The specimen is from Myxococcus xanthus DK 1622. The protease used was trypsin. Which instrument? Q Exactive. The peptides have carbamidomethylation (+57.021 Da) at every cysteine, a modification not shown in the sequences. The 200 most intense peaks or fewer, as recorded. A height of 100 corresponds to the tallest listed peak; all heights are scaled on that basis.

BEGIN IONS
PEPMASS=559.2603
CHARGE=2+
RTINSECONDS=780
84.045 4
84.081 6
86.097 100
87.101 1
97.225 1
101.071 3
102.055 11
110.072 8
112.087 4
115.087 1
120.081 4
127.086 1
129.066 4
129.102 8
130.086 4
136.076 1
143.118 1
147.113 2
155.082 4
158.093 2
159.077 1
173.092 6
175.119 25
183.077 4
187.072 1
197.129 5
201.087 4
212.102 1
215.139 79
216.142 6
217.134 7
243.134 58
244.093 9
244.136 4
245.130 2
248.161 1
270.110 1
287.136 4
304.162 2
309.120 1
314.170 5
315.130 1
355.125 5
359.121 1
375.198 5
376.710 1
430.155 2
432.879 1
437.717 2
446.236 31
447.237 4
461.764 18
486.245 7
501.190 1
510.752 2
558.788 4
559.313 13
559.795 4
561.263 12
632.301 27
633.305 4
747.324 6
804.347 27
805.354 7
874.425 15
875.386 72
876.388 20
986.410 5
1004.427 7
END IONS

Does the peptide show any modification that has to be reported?
None.

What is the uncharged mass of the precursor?
The calculation (m/z − 1.00728) × 2 returns 1116.506 Da.

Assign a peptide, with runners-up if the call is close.
1) LEAGDADAAER, 99%

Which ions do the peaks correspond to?
m/z 84.045: immonium E-H2O
m/z 86.097: immonium L/I
m/z 87.101: immonium L/I 13C
m/z 101.071: AG-CO internal
m/z 102.055: immonium E
m/z 112.087: immonium R-NH3
m/z 129.066: AG internal
m/z 158.093: y1-NH3
m/z 159.077: DA-CO internal
m/z 173.092: EA-CO internal
m/z 175.119: y1
m/z 183.077: EA-H2O internal
m/z 187.072: DA internal
m/z 201.087: EA internal
m/z 215.139: a2
m/z 216.142: a2 13C
m/z 243.134: b2
m/z 244.093: AGD internal
m/z 244.136: b2 13C
m/z 287.136: y2-NH3
m/z 304.162: y2
m/z 314.170: b3
m/z 315.130: AGDA internal
m/z 359.121: GDAD internal
m/z 375.198: y3
m/z 446.236: y4
m/z 447.237: y4 13C
m/z 561.263: y5
m/z 632.301: y6
m/z 633.305: y6 13C
m/z 747.324: y7
m/z 804.347: y8
m/z 805.354: y8 13C
m/z 875.386: y9
m/z 876.388: y9 13C
m/z 986.410: y10-H2O
m/z 1004.427: y10

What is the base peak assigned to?
That peak, m/z 86.097, is immonium L/I: the immonium ion of leucine or isoleucine.